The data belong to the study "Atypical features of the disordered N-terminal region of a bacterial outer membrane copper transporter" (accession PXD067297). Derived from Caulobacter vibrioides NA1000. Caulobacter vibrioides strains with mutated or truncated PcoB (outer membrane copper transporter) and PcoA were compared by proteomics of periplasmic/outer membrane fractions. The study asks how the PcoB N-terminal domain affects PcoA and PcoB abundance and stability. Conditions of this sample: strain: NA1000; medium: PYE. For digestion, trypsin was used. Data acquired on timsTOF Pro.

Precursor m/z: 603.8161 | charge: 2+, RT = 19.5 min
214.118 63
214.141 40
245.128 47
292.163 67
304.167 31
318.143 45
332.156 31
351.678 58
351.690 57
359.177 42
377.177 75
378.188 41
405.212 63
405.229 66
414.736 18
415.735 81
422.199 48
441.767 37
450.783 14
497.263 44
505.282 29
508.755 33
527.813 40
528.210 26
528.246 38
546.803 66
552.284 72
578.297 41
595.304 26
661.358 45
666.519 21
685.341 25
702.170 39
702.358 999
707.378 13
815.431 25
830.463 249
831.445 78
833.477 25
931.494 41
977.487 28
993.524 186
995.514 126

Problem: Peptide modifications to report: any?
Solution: Modifications to report: none.

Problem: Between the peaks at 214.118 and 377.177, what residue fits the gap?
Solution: Taking the difference yields 163.059, in agreement with tyrosine (Y), residue mass 163.063.

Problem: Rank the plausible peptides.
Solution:
* NVYKPAEMVR (confidence 99%)

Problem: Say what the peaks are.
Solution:
y6: 702.358
y7: 830.463
y8: 993.524
y7^2+: 415.735
b3: 377.177
y3: 405.229
y9^2+: 546.803
b2: 214.118
y6^2+: 351.678
y8^2+: 497.263
b3-H2O: 359.177
int PAEMV: 528.246
b4: 505.282
precursor-NH3^2+: 595.304
y6-NH3: 685.341

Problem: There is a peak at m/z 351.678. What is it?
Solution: Assignment for m/z 351.678: y6^2+, i.e. the last 6 residues (PAEMVR), charge 2+.

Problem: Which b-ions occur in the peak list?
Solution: b2, b3 and b4.